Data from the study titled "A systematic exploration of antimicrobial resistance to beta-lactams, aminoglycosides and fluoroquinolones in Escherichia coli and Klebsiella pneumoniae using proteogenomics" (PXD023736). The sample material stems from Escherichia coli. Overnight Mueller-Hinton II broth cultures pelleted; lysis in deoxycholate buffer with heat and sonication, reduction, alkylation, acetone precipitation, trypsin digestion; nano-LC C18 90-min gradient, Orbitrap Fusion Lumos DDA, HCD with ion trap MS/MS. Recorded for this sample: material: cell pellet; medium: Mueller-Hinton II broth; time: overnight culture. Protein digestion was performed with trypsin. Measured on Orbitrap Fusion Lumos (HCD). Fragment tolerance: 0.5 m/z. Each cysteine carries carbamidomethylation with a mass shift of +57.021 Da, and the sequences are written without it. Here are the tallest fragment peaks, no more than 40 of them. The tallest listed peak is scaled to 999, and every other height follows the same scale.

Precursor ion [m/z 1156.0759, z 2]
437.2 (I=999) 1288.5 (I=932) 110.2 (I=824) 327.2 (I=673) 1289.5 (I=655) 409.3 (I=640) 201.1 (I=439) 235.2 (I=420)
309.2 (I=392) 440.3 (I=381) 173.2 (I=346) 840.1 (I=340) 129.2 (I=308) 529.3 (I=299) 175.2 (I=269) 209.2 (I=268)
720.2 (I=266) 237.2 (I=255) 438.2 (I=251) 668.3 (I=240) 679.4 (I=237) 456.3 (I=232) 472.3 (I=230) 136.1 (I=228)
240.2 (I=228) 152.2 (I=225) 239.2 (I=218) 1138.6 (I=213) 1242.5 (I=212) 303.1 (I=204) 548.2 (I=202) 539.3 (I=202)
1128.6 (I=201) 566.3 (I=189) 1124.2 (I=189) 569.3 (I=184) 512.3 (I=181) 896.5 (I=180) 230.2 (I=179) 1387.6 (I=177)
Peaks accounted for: y1 +R (175.2), y2 +Q (303.1), y4 +PE (529.3), y10 (1288.5), y11 +V (1387.6), y4-NH3 (512.3), b2-H2O (239.2), b2-NH3 (240.2), b4-H2O (437.2), b5-NH3 (566.3), b6-NH3 (679.4), a6 (668.3), a8 (896.5), y10 isotope (1289.5)
Proposed peptide: QQPTQLVEVPW[Trp->Kynurenin]NEQTPEQR
How sure: 35%
Measured neutral mass: 2310.137 Da